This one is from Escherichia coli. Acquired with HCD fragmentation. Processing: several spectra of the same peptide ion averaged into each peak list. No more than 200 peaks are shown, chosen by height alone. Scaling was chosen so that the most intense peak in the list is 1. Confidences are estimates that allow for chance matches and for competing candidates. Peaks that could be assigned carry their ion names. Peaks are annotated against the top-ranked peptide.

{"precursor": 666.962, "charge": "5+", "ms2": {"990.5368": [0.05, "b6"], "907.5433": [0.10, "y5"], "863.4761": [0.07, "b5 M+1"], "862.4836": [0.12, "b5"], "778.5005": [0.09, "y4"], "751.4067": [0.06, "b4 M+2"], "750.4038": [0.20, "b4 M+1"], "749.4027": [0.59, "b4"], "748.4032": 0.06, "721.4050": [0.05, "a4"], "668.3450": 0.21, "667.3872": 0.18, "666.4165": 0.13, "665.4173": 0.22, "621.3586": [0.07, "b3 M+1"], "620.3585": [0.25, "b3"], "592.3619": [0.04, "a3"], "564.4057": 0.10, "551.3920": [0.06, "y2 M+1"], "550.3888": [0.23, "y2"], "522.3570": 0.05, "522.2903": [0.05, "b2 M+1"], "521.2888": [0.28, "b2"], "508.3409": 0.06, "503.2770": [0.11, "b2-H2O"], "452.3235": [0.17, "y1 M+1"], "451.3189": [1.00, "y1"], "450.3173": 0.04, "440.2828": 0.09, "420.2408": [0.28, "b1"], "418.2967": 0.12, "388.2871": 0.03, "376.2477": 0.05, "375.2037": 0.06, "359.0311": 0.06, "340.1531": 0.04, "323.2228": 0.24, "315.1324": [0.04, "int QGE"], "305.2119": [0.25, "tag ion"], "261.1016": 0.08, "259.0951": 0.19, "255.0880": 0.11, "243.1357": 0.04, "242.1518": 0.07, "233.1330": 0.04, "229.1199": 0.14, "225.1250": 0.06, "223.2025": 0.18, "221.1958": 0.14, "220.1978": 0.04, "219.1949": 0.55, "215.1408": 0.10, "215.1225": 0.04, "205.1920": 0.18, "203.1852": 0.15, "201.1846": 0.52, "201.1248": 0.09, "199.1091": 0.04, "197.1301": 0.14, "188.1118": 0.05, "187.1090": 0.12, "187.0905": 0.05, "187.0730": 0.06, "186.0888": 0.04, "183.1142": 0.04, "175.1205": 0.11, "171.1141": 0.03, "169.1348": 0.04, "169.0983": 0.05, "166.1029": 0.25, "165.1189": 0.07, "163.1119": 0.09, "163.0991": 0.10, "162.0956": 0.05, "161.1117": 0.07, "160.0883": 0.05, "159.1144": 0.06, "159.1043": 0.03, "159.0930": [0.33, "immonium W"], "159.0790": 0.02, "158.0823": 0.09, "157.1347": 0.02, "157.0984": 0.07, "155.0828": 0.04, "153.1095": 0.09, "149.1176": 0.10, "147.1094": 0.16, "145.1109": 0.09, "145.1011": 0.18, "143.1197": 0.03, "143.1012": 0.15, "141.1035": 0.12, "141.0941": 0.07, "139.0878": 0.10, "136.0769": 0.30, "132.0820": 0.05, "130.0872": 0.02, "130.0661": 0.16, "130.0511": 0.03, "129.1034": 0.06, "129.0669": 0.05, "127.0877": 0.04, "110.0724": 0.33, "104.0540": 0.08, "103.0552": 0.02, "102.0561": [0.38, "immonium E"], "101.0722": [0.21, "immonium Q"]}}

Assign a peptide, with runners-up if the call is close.
(itraq8)-DTVEIQGEVDK(itraq8)DWNSVEIDVK(itraq8)
Chance of being right: 99%

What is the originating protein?
Protein YgiW (ygiW, P0ADU5), residues 103 to 123.

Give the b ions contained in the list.
b1, b2, b3, b4, b5 and b6.

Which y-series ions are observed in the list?
y1, y2, y4 and y5.

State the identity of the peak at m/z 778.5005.
The identity of the m/z 778.5005 peak is y4: the last 4 residues (IDVK), charge 1+.